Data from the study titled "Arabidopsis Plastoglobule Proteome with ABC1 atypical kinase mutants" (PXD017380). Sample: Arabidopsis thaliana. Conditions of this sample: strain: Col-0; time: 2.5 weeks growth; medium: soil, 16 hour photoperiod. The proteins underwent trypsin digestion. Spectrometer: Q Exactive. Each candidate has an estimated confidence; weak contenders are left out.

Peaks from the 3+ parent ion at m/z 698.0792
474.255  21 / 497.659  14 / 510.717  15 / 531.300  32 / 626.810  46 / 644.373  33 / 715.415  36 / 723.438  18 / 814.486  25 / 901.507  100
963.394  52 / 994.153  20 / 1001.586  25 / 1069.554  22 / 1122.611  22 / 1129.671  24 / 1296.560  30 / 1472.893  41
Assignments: 644.373 = y6; 715.415 = y7 +A; 814.486 = y8 +V; 901.507 = y9 +S; 723.438 = b8
Sequence: VLSPVGAVLQQVSVAIGGLER
Confidence: 0.90
PTMs: none
Chemical formula: C93H162N26O28
Monoisotopic mass: 2091.2052 Da
Explained intensity: 37%
Bond coverage: 5 of 20